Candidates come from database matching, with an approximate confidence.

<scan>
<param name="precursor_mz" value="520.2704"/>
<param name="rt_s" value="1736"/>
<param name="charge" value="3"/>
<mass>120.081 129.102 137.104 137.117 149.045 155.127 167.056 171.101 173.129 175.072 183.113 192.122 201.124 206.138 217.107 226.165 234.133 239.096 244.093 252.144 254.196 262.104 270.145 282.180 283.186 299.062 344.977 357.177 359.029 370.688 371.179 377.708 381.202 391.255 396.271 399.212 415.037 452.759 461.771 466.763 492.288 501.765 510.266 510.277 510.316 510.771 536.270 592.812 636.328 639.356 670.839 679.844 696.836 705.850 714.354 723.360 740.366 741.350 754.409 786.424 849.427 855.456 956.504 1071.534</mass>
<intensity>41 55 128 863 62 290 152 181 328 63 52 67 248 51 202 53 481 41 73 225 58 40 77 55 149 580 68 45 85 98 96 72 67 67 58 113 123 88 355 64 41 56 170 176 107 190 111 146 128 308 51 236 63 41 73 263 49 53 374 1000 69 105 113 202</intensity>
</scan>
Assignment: ISSSIDTTPHEHVK(+8) 99%
Molecular formula: C60[13C]6H107N17[15N]2O24 | Backbone bonds with an ion: 11 of 13 | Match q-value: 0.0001 | Protein match: Guanine nucleotide-binding protein-like 1 (Ns4, Q9VIJ9) | Organism: Drosophila melanogaster | Order not fixed by the main ion series: P9-E11
Peaks accounted for:
155.127	y1
254.196	y2
391.255	y3
754.409	y6
377.708	y6 2+
855.456	y7
956.504	y8
1071.534	y9
536.270	y9 2+
592.812	y10 2+
636.328	y11 2+
679.844	y12 2+
723.360	y13 2+
201.124	b2
137.117	y1-H2O
670.839	y12-H2O 2+
714.354	y13-H2O 2+
183.113	b2-H2O
270.145	b3-H2O
357.177	b4-H2O
173.129	a2
244.093	SSS-H2O internal
262.104	SSS internal

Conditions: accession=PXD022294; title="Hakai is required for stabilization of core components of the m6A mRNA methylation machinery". organism=Drosophila melanogaster. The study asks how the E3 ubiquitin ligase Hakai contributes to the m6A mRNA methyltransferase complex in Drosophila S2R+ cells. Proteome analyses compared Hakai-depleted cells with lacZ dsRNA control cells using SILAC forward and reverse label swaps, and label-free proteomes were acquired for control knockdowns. Sample conditions: strain: S2R+; material: cells; silac mix: Hakai knockdown (heavy) vs lacZ control knockdown (light), forward. Cleaved with trypsin. The peptide ions were fragmented by HCD; the mass spectrometer was Q Exactive Plus.